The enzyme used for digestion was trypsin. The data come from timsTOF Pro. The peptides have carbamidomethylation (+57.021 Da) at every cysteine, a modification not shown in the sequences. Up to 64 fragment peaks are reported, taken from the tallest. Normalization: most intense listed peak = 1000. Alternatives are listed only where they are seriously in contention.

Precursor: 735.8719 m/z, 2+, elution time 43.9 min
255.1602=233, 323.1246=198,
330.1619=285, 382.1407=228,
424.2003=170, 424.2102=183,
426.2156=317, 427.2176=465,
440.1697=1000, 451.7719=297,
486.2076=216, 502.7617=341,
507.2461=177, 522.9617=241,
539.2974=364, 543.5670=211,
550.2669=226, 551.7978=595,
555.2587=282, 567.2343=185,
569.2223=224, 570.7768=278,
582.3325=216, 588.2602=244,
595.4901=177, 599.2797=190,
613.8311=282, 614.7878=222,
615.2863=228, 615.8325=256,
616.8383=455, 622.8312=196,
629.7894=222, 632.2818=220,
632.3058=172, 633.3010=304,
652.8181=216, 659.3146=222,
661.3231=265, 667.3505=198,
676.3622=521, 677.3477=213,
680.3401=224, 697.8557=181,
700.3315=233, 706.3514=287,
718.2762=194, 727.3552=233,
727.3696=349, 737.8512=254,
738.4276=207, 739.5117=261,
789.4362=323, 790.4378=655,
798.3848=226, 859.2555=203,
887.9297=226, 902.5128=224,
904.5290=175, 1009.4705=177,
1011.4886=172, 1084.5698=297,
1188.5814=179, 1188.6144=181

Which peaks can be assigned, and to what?
426.2156 = y3+ +NHR; 539.2974 = y4+ +L; 676.3622 = y5+ +H; 789.4362 = y6+ +I; 902.5128 = y7+ +L; 451.7719 = y7++; 551.7978 = y9++ +AE; 615.8325 = y11++ +GA; 680.3401 = y12++ +E; 440.1697 = b5+; 569.2223 = b6+ +E; 1084.5698 = y9-H2O+; 727.3696 = parent-NH3++

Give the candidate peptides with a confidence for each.
[-17.0265]-QEGAAELIHLNHR
Assignment confidence: confident, 99%
Other candidates: n/a

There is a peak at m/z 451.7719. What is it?
m/z 451.7719 is y7++: the last 7 residues (LIHLNHR), charge 2+.

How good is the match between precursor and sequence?
Expected m/z 735.8760; deviation -5.6 ppm.

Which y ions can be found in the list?
y3, y4, y5, y6, y7, y9, y11 and y12.